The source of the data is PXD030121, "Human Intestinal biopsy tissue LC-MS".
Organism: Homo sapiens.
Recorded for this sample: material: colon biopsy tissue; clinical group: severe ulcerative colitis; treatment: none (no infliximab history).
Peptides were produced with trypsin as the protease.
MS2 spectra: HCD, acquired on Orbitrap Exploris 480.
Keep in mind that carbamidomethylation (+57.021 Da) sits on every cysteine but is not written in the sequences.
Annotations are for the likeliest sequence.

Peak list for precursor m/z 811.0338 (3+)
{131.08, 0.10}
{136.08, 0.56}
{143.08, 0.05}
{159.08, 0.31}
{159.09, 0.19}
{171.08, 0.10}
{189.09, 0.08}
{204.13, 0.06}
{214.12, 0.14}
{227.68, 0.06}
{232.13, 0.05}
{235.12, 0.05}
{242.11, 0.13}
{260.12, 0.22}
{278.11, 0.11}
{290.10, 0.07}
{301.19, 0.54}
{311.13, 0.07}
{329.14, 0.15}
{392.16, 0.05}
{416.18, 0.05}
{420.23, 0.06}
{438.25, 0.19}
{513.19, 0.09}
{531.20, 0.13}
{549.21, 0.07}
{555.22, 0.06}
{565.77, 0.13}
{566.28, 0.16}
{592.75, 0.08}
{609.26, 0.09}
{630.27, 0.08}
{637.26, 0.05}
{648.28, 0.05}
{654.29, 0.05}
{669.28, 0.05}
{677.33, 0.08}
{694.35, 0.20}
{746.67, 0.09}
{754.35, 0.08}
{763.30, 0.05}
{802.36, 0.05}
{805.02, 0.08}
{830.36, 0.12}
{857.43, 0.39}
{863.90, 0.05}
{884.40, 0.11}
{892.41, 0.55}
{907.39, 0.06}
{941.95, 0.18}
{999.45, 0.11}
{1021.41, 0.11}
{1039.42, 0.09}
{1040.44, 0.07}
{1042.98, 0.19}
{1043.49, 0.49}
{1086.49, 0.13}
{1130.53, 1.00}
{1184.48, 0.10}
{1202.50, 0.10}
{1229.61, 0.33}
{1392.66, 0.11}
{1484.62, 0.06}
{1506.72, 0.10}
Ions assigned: 204.13 y2 +GK, 301.19 y3 +P, 438.25 y4 +H, 694.35 y6 +QQ, 857.43 y7 +Y, 1043.49 y8 +W, 1130.53 y9 +S, 565.77 y9^2+, 1229.61 y10 +V, 1392.66 y11 +Y, 1506.72 y12 +N, 863.90 y14^2+ +GY, 892.41 y15^2+ +G, 941.95 y16^2+ +V, 999.45 y17^2+ +D, 1042.98 y18^2+ +S, 1086.49 y19^2+ +S, 159.08 b2 +TG, 260.12 b3 +T, 549.21 b6 +SSD, 648.28 b7 +V, 1039.42 b11, 1202.50 b12 +Y, 420.23 y4-H2O, 677.33 y6-NH3, 242.11 b3-H2O, 329.14 b4-H2O, 416.18 b5-H2O, 531.20 b6-H2O, 630.27 b7-H2O, 907.39 b10-H2O, 1021.41 b11-H2O, 1184.48 b12-H2O, 131.08 a2, 232.13 a3, 805.02 precursor-H2O^3+, 171.08 int. TS-H2O, 189.09 int. TS, 214.12 int. VGG, 235.12 int. HP, 278.11 int. YN, 290.10 int. SSD, 392.16 int. GGYN, 136.08 imm(Y), 159.09 imm(W)
Potential peptides:
1. TGTSSDVGGYNYVSWYQQHPGK (0.99)
Mods: none | Chemical formula: C108H151N29O36 | Calculated mass: 2430.0877 Da | Precursor error: -3.3 ppm | Share of listed intensity explained: 85% | Cleavages seen: 17 of 21 | Neutral mass: 2430.080 Da | Termini: one end was not made by the enzyme